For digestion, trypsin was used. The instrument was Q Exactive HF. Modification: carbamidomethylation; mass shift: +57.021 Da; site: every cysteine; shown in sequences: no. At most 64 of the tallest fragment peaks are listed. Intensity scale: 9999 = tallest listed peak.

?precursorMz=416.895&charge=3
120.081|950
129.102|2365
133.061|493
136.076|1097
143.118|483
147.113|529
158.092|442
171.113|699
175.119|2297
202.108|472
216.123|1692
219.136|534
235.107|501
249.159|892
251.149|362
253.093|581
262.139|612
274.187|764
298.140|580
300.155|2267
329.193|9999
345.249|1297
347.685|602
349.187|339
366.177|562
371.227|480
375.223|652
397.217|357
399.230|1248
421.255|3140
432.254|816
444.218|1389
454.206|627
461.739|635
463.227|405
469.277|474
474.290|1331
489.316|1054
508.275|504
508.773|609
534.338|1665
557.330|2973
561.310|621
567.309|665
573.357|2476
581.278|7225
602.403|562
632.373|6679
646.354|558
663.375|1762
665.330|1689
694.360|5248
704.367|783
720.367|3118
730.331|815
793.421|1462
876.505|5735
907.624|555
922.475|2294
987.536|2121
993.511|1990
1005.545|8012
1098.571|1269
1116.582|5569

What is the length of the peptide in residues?
12 residues long.

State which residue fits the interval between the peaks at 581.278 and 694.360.
gap=113.082; residue=leucine or isoleucine (L/I); residue mass=113.084

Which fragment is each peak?
y(1) 175.119; y(3) 329.193; y(4) 444.218; y(5) 581.278; y(6) 694.360; y(6)^2 347.685; y(7) 793.421; y(7)^2 397.217; y(8) 922.475; y(8)^2 461.739; y(9) 993.511; y(1)-NH3 158.092; a(2) 129.102; VAE internal 300.155; IHD internal 366.177; IHDP internal 463.227

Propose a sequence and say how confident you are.
GVVAEVIHDPGR
Confidence: almost certain, 99%

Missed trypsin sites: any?
It has none.

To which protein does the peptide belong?
Uncharacterized protein (CHLRE_12g535851v5, A0A2K3D552), residues 71 to 82.

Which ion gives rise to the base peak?
Peak m/z 329.193 -> y(3): the last 3 residues (PGR), charge 1+.

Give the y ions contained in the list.
y1, y3, y4, y5, y6, y7, y8 and y9.